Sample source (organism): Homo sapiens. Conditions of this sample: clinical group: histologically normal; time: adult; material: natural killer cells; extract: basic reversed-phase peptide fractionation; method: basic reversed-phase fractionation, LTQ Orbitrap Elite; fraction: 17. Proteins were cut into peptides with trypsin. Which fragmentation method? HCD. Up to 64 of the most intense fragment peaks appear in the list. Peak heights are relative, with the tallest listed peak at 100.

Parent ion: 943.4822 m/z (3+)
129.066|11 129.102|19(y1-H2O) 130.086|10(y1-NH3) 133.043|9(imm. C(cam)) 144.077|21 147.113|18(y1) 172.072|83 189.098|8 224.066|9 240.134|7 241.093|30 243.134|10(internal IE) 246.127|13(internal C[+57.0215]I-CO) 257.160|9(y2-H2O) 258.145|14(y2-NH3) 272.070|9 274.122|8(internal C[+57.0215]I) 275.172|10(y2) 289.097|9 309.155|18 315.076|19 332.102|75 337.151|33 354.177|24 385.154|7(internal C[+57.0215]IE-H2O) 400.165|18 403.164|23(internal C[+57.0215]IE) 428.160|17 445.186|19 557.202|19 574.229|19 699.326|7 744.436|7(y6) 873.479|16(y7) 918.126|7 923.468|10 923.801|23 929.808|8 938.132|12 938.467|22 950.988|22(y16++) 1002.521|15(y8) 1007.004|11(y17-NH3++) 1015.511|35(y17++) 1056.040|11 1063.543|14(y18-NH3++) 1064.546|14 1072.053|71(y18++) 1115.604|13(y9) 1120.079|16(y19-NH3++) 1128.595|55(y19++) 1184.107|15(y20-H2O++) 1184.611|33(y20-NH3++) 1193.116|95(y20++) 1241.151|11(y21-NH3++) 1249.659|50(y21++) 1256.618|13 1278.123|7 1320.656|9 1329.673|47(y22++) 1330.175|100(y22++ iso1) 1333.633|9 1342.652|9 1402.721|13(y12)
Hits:
#1 [+42.0106]-QC[+57.0215]IEIIENRVESAEIEEREALQK | secure, 99%
Modified residues: acetylation on the N-terminus and carbamidomethylation on C2
Formula: C118H198N34O44S
Precursor mass error: +8.0 ppm
Backbone bonds with an ion: 14 of 22
Protein: GA-binding protein subunit beta-1 (GABPB1, Q06547)
Residues: 330-352
Observed mass: 2827.425 Da
Residues whose order the peaks leave open: N8-E11, S12-E14, R18-L21